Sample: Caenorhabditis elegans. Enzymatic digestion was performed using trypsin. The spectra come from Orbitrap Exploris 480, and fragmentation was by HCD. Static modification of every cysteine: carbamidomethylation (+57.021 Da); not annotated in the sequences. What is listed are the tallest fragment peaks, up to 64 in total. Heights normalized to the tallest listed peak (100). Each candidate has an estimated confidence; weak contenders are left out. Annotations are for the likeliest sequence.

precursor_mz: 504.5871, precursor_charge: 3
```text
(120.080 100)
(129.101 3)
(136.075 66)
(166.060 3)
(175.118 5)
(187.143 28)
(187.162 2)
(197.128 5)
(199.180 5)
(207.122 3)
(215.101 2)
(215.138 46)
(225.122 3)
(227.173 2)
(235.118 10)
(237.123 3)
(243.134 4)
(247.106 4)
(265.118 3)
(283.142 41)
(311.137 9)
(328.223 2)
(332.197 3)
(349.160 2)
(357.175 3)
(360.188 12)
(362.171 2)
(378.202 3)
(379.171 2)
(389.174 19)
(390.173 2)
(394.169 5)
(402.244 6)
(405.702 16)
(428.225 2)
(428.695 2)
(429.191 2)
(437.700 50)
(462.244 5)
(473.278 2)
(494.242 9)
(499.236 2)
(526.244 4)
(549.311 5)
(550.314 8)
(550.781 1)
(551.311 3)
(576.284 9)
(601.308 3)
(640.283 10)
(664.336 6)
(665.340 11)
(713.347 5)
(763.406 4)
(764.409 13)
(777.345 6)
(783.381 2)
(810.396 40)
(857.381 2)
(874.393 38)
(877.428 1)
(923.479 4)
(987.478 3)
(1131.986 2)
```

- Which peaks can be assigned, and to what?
  175.118 [y1 +R] | 379.171 [y3 +GM(ox)] | 526.244 [y4 +F] | 640.283 [y5 +N] | 777.345 [y6 +H] | 389.174 [y6^2+] | 874.393 [y7 +P] | 437.700 [y7^2+] | 987.478 [y8 +I] | 494.242 [y8^2+] | 550.781 [y9^2+ +I] | 601.308 [y10^2+ +T] | 311.137 [b2 +FY] | 462.244 [y4-CH4SO] | 576.284 [y5-CH4SO] | 713.347 [y6-CH4SO] | 357.175 [y6-CH4SO^2+] | 810.396 [y7-CH4SO] | 405.702 [y7-CH4SO^2+] | 429.191 [y7-NH3^2+] | 923.479 [y8-CH4SO] | 283.142 [a2] | 187.143 [int. TI-CO] | 197.128 [int. TI-H2O] | 199.180 [int. II-CO] | 207.122 [int. PH-CO] | 215.138 [int. TI] | 227.173 [int. II] | 235.118 [int. PH] | 237.123 [int. YT-CO] | 247.106 [int. YT-H2O] | 265.118 [int. YT] | 328.223 [int. TII] | 349.160 [int. PHN] | 360.188 [int. YTI-H2O] | 378.202 [int. YTI] | 120.080 [imm F] | 136.075 [imm Y]

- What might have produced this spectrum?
  FYTIIPHNFGM(ox)R - 0.99

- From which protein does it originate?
  Poly [ADP-ribose] polymerase 1 (parp-1, Q9N4H4), residues 661 to 672.